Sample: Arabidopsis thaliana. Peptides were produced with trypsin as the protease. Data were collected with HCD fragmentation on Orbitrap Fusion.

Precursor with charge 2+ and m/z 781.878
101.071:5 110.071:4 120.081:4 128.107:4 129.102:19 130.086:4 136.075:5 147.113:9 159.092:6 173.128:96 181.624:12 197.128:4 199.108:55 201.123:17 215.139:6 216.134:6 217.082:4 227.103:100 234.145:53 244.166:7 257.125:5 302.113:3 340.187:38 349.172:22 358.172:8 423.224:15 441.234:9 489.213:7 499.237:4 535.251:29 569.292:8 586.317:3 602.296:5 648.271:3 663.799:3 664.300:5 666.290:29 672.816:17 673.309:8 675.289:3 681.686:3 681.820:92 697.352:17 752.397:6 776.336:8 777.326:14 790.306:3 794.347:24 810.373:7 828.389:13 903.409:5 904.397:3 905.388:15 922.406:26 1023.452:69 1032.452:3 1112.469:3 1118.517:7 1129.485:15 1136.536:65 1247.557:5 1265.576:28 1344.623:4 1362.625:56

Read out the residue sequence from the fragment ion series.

Precursor m/z = 781.878, charge = 2+, neutral mass = 1561.741 Da.

The y series is read from the C-terminus and starts from water plus a proton (19.018):
y1 147.113: +128.095 = K
y2 234.145: +87.032 = S
y3 349.172: +115.027 = D
y4 535.251: +186.079 = W
y5 666.290: +131.039 = M
y6 794.347: +128.057 = Q
y7 922.406: +128.059 = Q
y8 1023.452: +101.046 = T
y9 1136.536: +113.084 = L/I
y10 1265.576: +129.040 = E
y11 1362.625: +97.049 = P
End of the y ladder to MH+: 200.12 = a gap, perhaps L/I + S, or T + V

Sequence with mass gaps: <gap 200.12>PELTQQMWDSK. Leu and Ile weigh the same, so both are written L.

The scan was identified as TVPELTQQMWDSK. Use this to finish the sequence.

200.12 Da is TV, whose residues add up to 200.116.
Its calculated mass is 1561.745 Da, and the precursor gives 1561.741.

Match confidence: 0.99
Assigned peaks: {"101.071": "imm. Q", "129.102": "y1-H2O", "130.086": "y1-NH3", "147.113": "y1", "159.092": "imm. W", "173.128": "a2", "197.128": "VP internal", "199.108": "PE-CO internal", "201.123": "b2", "215.139": "LT internal", "216.134": "y2-H2O", "227.103": "PE internal", "234.145": "y2", "257.125": "QQ internal", "302.113": "WD internal", "340.187": "PEL internal", "349.172": "y3", "358.172": "TQQ internal", "441.234": "PELT internal", "489.213": "TQQM internal", "535.251": "y4", "569.292": "PELTQ internal", "648.271": "y5-H2O", "666.290": "y5", "672.816": "y11-H2O²⁺", "673.309": "y11-NH3²⁺", "681.820": "y11²⁺", "697.352": "PELTQQ internal", "776.336": "y6-H2O", "777.326": "y6-NH3", "794.347": "y6", "904.397": "y7-H2O", "905.388": "y7-NH3", "922.406": "y7", "1023.452": "y8", "1118.517": "y9-H2O", "1136.536": "y9", "1247.557": "y10-H2O", "1265.576": "y10", "1344.623": "y11-H2O", "1362.625": "y11"}